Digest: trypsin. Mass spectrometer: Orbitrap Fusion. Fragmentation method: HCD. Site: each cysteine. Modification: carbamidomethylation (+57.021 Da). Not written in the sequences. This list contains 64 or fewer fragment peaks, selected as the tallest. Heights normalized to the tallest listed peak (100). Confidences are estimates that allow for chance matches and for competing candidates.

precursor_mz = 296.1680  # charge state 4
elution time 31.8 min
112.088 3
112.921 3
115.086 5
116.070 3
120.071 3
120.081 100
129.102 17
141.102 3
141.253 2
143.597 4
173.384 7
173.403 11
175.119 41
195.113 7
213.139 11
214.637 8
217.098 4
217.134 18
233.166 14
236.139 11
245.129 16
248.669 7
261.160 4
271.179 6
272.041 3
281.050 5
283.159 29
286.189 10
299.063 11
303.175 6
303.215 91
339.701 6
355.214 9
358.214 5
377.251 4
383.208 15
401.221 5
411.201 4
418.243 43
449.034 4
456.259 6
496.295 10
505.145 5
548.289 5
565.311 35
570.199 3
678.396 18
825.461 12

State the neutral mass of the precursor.
That works out to 1180.643 Da: (m/z − 1.00728) × 4.

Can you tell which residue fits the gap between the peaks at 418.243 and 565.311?
For a gap of 147.068, the match is phenylalanine (F), with residue mass 147.068.

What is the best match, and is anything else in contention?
{"MKPFIFDKR": 0.99}

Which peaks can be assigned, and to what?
{"175.119": "y1", "303.215": "y2", "418.243": "y3", "565.311": "y4", "283.159": "y4^2", "678.396": "y5", "339.701": "y5^2", "825.461": "y6", "286.189": "y2-17", "143.597": "y2-17^2", "548.289": "y4-17", "217.134": "int. PF-28", "233.166": "int. FI-28", "245.129": "int. PF", "261.160": "int. FI", "358.214": "int. PFI", "112.088": "imm R-17", "120.081": "imm F"}